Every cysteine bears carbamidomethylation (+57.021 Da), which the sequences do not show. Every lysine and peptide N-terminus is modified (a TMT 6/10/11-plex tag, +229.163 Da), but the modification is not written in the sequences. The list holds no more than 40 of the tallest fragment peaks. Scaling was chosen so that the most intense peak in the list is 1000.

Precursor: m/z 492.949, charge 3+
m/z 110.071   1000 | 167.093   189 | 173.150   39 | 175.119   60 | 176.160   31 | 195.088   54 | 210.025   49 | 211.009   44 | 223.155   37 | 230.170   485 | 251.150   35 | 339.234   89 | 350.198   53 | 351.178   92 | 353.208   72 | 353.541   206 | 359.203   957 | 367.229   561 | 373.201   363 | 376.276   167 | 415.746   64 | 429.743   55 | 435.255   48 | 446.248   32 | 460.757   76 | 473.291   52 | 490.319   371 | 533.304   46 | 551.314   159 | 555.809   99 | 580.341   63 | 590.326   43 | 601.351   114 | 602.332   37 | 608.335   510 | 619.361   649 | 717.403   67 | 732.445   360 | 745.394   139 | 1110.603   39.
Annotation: [(110.07, "Imm-H"), (167.09, "int(GH-28)"), (195.09, "int(GH)"), (223.16, "int(HL-28)"), (230.17, "cleaved tag"), (251.15, "int(HL)"), (339.23, "a1"), (367.23, "b1"), (373.20, "b5^2+"), (376.28, "y1"), (429.74, "b6^2+"), (435.26, "y5^2+"), (473.29, "y2-17"), (490.32, "y2"), (533.30, "b3-18"), (551.31, "b3"), (555.81, "y8^2+"), (580.34, "a4"), (590.33, "b4-18"), (601.35, "y3-18"), (602.33, "y3-17"), (608.34, "b4"), (619.36, "y3"), (717.40, "a5"), (732.45, "y4"), (745.39, "b5"), (1110.60, "y8")]
Match: HPSGHLENK
Confidence: near certain
Elemental formula: C59[13C]8H107N17[15N]2O18 | Theoretical neutral mass: 1475.8251 Da | Share of listed intensity explained: 77% | Protein match: Alpha-aminoadipic semialdehyde synthase, mitochondrial (Aass, Q99K67) | Protein's organism: Mus musculus | Precursor neutral mass: 1475.825 Da | Residues the ladder does not order: P2-S3

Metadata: organism=Mus musculus. Recorded for this sample: strain: C57BL/6N; sex: male and female mixed in TMT set. Proteins were digested with trypsin. Instrument = Orbitrap Exploris 240; fragmentation = HCD.